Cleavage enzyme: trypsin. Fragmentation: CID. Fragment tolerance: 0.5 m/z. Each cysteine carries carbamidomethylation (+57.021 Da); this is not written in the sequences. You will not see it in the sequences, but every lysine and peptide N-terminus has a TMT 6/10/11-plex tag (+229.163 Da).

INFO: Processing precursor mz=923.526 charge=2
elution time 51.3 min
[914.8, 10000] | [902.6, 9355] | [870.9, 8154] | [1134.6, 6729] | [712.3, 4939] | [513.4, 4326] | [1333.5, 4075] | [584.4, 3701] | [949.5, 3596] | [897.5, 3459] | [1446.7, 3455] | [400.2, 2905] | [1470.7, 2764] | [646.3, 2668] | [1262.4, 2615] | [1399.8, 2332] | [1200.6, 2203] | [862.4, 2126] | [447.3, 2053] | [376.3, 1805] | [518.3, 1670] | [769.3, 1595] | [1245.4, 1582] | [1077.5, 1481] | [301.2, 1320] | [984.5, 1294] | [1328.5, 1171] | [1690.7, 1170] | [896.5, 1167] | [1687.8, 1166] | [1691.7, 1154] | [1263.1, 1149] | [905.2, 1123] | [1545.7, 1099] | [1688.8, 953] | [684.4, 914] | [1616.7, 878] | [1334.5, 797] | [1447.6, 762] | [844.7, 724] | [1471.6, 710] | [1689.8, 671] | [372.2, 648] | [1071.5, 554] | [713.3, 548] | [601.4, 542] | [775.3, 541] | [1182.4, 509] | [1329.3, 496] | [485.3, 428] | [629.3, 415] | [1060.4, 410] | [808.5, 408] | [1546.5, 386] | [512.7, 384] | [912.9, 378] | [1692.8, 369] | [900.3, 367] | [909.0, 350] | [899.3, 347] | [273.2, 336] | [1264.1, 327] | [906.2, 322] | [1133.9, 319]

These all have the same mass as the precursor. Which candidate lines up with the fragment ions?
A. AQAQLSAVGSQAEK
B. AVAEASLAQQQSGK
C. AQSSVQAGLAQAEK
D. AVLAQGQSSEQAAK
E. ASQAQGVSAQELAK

The answer is D. Number of matched b and y ions: 5 for A, 6 for B, 6 for C, 26 for D and 6 for E.

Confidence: very high
Fragment matches:
- y1, 376.3
- y2, 447.3
- y3, 518.3
- y4, 646.3
- y5, 775.3
- y6, 862.4
- y7, 949.5
- y8, 1077.5
- y9, 1134.6
- y10, 1262.4
- y11, 1333.5
- y12, 1446.7
- y13, 1545.7
- b1, 301.2
- b2, 400.2
- b3, 513.4
- b4, 584.4
- b5, 712.3
- b6, 769.3
- b7, 897.5
- b8, 984.5
- b9, 1071.5
- b10, 1200.6
- b11, 1328.5
- b12, 1399.8
- b13, 1470.7
- y4-NH3, 629.3
- y8-NH3, 1060.4
- b10-H2O, 1182.4
- a1, 273.2
- a2, 372.2
- a3, 485.3
- a5, 684.4
- parent-H2O 2+, 914.8
- b5 M+1, 713.3
- y11 M+1, 1334.5
- y12 M+1, 1447.6
- b13 M+1, 1471.6